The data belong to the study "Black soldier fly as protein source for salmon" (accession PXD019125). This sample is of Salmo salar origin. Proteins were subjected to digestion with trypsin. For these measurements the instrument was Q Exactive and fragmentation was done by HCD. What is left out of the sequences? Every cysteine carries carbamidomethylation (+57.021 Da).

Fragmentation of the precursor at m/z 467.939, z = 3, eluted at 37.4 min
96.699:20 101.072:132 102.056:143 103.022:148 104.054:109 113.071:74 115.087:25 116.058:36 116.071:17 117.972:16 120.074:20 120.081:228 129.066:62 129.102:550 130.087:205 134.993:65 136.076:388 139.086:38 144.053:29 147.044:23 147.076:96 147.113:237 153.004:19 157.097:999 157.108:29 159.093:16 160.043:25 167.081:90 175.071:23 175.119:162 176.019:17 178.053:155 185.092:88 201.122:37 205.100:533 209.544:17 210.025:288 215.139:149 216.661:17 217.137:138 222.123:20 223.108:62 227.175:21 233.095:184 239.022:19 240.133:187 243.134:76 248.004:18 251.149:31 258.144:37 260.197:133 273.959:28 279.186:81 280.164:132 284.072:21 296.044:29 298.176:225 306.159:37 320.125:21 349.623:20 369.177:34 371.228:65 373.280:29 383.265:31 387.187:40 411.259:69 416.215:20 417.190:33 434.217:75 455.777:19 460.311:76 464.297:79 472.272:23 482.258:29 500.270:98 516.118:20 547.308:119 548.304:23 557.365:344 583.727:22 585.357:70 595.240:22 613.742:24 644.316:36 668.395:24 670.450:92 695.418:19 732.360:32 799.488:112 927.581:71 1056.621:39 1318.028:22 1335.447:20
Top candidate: TMIEKELPSLLK (0.99)
Mods: none; Formula: C63H112N14O19S; Monoisotopic mass: 1400.7949 Da; Matched intensity: 44%; Bond coverage: 10 of 11; Organism: Salmo salar
Ions assigned:
imm(E)	102.056
imm(M)	104.054
y1-H2O	129.102
y1-NH3	130.087
y1	147.113
a2	205.100
b2	233.095
y2	260.197
y5²⁺	279.186
int(LPS-H2O)	280.164
int(LPS)	298.176
int(EKE-H2O)	369.177
int(IEK)	371.228
y3	373.280
int(EKE)	387.187
int(LPSL)	411.259
y4	460.311
y8²⁺	464.297
int(IEKE)	500.270
y5	557.365
y10²⁺	585.357
y6	670.450
b6	732.360
y7	799.488
y8	927.581
y9	1056.621